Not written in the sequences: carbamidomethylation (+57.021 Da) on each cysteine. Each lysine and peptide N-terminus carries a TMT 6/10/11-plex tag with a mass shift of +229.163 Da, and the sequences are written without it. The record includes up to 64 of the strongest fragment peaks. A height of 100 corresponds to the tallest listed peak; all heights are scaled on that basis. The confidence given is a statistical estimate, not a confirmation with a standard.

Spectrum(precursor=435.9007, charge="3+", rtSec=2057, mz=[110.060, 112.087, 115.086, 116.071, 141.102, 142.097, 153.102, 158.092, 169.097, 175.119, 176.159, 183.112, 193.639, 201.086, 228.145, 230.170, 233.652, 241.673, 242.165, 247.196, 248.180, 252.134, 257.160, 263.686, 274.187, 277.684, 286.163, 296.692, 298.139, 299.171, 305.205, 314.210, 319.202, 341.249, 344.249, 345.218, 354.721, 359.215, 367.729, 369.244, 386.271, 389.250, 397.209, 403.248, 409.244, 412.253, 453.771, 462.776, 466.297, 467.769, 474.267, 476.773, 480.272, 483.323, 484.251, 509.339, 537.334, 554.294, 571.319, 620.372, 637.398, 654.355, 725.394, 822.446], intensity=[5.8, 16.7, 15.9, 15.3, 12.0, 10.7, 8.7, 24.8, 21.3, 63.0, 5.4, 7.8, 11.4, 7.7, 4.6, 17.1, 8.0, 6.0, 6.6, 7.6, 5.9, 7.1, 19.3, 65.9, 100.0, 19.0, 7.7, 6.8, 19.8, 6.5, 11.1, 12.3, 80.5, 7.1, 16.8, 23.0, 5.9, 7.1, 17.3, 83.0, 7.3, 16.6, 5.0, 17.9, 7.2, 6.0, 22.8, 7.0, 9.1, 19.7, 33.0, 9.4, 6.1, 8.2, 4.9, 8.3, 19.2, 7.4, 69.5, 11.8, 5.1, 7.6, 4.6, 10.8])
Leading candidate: RPAT(+79.97)PAEVR
Reliability: 99%
Mods: phosphorylation on T4
Calculated mass: 1304.6805 Da
Precursor mass error: -0.2 ppm
Intensity explained: 59%
Bonds covered: 7 of 8
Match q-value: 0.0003
Protein's organism: Homo sapiens
Precursor neutral mass: 1304.680 Da
Order not shown by the fragments: A6-E7
Labelled peaks: 175.12 -> y1, 274.19 -> y2, 474.27 -> y4, 571.32 -> y5, 286.16 -> y5++, 386.27 -> b1, 193.64 -> b1++, 483.32 -> b2, 242.17 -> b2++, 277.68 -> b3++, 158.09 -> y1-NH3, 257.16 -> y2-NH3, 554.29 -> y5-NH3, 654.36 -> y6-H3PO4, 725.39 -> y7-H3PO4, 822.45 -> y8-H3PO4, 466.30 -> b2-NH3, 233.65 -> b2-NH3++, 537.33 -> b3-NH3, 637.40 -> b4-H3PO4, 319.20 -> b4-H3PO4++, 367.73 -> b5-H3PO4++, 467.77 -> b7-H3PO4++, 141.10 -> int(PA-CO), 169.10 -> int(PA), 201.09 -> int(AE), 298.14 -> int(PAE), 397.21 -> int(PAEV), 112.09 -> Imm-R-NH3, 230.17 -> whole tag

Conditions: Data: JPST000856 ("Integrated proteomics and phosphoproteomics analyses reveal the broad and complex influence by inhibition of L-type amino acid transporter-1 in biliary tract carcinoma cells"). The sample is from Homo sapiens. Experimental condition: strain: KKU-100; material: biliary tract cancer cells; extract: IMAC phosphopeptide enrichment. Cleaved with trypsin. Tandem mass spectra were obtained on Q Exactive.